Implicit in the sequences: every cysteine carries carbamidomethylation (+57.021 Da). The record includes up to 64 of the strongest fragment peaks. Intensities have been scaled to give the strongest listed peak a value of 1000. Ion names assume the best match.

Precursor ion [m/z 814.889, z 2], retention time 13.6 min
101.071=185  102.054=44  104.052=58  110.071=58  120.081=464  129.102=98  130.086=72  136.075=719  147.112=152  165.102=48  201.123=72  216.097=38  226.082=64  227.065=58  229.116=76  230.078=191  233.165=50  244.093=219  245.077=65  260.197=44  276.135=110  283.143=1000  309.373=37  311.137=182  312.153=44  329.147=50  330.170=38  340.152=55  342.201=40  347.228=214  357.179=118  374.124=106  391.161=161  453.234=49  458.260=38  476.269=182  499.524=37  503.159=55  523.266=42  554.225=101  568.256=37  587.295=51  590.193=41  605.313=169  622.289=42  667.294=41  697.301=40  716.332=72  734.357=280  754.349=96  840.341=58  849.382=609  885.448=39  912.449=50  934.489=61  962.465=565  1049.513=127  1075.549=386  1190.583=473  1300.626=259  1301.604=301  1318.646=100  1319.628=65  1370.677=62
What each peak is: Imm-Q 101.071; Imm-E 102.054; Imm-F 120.081; y_1-H2O 129.102; y_1-NH3 130.086; Imm-Y 136.075; y_1 147.112; int(SL) 201.123; int(QD-CO) 216.097; int(DE-H2O) 227.065; int(DL) 229.116; int(QD) 244.093; int(DE) 245.077; y_2 260.197; int(FQ) 276.135; a_2 283.143; b_2 311.137; int(DLL) 342.201; y_3 347.228; int(QDL) 357.179; int(FQD) 391.161; y_4-H2O 458.260; y_4 476.269; int(DEEE) 503.159; b_4 554.225; y_5-H2O 587.295; y_5 605.313; y_6 734.357; y_7 849.382; y_8 962.465; y_9 1075.549; y_10 1190.583; y_11-H2O 1300.626; y_11-NH3 1301.604; y_11 1318.646
Proposed sequence: YFQDLLDEEESLK
Probability correct: 99%
Other candidates: none close
Modified residues: none | Molecular formula: C73H109N15O27 | Bond coverage: 11 of 12 | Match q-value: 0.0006 | Measured neutral mass: 1627.763 Da | Residues whose order the peaks leave open: Y1-F2

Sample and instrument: Enzyme used for proteolysis: trypsin. The peptides were measured on Orbitrap Fusion Lumos.